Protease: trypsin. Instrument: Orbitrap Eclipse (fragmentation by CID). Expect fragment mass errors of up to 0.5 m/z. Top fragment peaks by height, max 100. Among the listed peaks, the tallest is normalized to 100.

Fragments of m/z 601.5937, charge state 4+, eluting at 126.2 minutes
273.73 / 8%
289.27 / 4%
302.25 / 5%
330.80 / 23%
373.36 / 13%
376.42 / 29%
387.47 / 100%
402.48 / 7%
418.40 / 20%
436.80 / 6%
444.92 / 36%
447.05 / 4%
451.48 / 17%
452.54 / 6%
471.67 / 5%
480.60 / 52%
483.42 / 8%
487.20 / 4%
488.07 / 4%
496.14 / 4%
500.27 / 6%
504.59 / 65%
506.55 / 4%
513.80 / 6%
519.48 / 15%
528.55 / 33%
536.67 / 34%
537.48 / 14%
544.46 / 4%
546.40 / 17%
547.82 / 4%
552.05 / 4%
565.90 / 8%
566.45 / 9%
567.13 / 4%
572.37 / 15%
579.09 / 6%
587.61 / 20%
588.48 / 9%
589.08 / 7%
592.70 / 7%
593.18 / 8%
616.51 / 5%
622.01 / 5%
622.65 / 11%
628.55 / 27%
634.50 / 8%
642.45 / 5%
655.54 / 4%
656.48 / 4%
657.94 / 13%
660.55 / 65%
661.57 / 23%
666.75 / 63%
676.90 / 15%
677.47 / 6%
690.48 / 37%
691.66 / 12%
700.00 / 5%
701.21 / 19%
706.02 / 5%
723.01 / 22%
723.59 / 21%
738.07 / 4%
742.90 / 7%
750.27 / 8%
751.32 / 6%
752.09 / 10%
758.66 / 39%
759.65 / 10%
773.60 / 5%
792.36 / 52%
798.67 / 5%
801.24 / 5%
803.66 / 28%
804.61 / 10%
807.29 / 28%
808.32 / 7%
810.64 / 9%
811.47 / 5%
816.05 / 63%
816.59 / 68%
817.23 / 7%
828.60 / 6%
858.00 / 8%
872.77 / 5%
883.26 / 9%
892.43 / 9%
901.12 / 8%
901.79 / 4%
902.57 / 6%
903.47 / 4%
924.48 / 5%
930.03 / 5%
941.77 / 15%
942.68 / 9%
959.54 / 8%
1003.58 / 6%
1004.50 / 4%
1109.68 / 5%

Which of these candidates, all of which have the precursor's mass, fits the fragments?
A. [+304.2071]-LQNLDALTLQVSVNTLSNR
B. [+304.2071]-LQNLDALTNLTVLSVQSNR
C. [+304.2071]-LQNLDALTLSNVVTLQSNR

It's B: [+304.2071]-LQNLDALTNLTVLSVQSNR.

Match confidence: 0.99
Marked peaks: 504.59: y4 | 660.55: b3 | 666.75: y12(2+) | 816.05: y15(2+) | 792.36: b12-18(2+) | 480.60: b6(2+) | 758.66: y14(2+) | 690.48: y6 | 528.55: b2-18 | 376.42: y3 | 803.66: y7 | 807.29: y15-18(2+) | 661.57: b3 isotope | 723.01: y13(2+) | 418.40: b1 | 701.21: b10(2+) | 546.40: b2 | 941.77: b15-18(2+) or b6-18 | 691.66: y6 isotope | 804.61: y7 isotope | 892.43: b14-18(2+) | 959.54: b6 | 1003.58: y9 | 902.57: y8 | 773.60: b4 | 872.77: y16(2+) | 289.27: y2 | 1004.50: y9 isotope | 903.47: y8 isotope